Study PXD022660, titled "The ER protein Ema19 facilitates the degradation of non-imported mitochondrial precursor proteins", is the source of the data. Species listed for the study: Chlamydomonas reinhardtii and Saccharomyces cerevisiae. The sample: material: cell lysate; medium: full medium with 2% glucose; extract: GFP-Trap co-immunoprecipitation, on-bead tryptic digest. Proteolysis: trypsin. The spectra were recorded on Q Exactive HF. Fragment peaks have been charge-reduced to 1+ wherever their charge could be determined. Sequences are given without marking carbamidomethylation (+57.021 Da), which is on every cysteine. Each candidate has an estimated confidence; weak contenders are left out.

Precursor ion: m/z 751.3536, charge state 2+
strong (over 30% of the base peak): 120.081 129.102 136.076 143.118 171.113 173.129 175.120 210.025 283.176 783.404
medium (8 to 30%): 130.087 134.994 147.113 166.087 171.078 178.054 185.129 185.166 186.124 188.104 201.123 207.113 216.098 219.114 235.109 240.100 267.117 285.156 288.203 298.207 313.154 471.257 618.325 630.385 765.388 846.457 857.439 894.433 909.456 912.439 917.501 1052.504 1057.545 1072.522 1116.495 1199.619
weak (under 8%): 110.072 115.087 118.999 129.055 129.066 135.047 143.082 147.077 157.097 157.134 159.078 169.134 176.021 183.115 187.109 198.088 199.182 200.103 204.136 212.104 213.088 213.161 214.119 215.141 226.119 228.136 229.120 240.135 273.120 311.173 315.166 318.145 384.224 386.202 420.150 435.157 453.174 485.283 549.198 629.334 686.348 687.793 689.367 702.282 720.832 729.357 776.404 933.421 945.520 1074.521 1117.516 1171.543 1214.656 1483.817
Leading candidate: AVNTGM[+15.9949]EPGKTSFF
How sure: firm
Molecular formula: C66H100N16O22S
Monoisotopic mass: 1500.6919 Da
Mass error: +0.5 ppm
Explained intensity: 39%
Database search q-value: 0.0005
Precursor neutral mass: 1500.693 Da
Peptide ends: one end was not made by the enzyme
Order not shown by the fragments: A1-V2, G5-M6, K10-S12
What each peak is: imm F (120.08); a2 (143.12); y1 (166.09); b2 (171.11); NTG internal (273.12); PGK internal (283.18); b3 (285.16); y2 (313.15); VNT internal (315.17); PGKT internal (384.22); b4 (386.20); TGM[+15.9949]E internal (435.16); PGKTS internal (471.26); PGKTSF internal (618.33); y5 (629.33); y6 (686.35); b7-NH3 (702.28); y7-H2O (765.39); y7 (783.40); y8-H2O (894.43); y8 (912.44); y10-CH4SO (1052.50); y10 (1116.50); b12-H2O (1171.54)